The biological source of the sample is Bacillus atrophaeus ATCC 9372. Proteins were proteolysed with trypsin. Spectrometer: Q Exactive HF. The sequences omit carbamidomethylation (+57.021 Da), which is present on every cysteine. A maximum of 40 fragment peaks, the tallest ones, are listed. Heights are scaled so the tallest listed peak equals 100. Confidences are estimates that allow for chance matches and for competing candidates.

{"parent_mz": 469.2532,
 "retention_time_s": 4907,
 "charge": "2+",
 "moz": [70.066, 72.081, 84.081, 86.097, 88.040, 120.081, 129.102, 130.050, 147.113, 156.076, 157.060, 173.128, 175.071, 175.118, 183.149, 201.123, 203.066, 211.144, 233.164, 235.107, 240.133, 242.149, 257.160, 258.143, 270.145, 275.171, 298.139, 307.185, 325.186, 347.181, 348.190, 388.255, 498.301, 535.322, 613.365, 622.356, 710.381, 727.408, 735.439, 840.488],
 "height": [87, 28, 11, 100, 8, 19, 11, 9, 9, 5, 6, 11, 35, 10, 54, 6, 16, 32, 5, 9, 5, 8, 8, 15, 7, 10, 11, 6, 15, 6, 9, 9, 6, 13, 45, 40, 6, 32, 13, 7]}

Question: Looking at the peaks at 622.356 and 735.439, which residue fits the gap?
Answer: Measured gap 113.083 versus residue mass 113.084: a match to leucine or isoleucine (L/I).

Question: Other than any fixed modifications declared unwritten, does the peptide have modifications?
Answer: No reportable modification.

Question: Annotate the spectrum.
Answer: 147.113 -> y1, 275.171 -> y2, 388.255 -> y3, 535.322 -> y4, 622.356 -> y5, 735.439 -> y6, 203.066 -> b2, 129.102 -> y1-H2O, 257.160 -> y2-H2O, 258.143 -> y2-NH3, 298.139 -> b3-H2O, 88.040 -> a1, 175.071 -> a2, 173.128 -> int SL-CO, 201.123 -> int SL, 235.107 -> int SF, 242.149 -> int LQ, 348.190 -> int LSF, 84.081 -> imm K-NH3, 86.097 -> imm L/I, 120.081 -> imm F

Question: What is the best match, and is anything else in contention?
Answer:
1) DSLSFLQK 0.99